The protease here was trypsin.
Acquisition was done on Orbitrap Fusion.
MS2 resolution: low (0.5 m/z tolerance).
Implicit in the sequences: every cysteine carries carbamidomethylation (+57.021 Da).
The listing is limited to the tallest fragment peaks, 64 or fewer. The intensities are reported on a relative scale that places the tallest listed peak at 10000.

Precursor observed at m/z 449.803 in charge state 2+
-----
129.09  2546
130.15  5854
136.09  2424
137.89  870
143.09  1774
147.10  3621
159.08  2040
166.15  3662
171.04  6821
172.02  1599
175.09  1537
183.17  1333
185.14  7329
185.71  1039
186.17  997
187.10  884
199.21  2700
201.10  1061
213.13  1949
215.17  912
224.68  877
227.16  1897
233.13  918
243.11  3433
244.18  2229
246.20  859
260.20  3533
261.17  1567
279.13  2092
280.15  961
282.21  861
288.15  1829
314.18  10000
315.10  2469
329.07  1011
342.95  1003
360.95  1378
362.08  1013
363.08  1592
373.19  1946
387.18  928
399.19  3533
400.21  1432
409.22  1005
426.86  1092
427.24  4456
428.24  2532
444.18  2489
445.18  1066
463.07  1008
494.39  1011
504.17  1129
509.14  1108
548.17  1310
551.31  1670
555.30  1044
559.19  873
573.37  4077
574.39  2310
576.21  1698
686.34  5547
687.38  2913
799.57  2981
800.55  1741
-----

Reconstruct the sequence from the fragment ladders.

Neutral precursor mass: 897.591 Da, from m/z 449.803 at charge 2+.

Start at 19.018 (water plus a proton) and follow the y series from the C-terminus:
y1 147.10: +128.08 = K/Q
y2 260.20: +113.10 = L/I
y3 373.19: +112.99 = L/I
y4 444.18: +70.99 = A
y5 573.37: +129.19 = E
y6 686.34: +112.97 = L/I
y7 799.57: +113.23 = L/I
From the last y ion to the intact peptide (MH+): 99.03 = V

The peptide matched here is VLIEAILK; its mass is calculated as 897.590 Da. The masses do not tell L from I or K from Q, so that choice is not read from the ladders.

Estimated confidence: 0.99
Assigned peaks:
a2: 185.14
y6: 686.34
y4-NH3 or a4: 427.24
y5: 573.37
y1: 147.10
y2: 260.20
y2-NH3: 243.11
y7: 799.57
y6 isotope: 687.38
y1-H2O: 129.09
y4: 444.18
b2: 213.13
y3: 373.19
y7 isotope: 800.55
y5-H2O: 555.30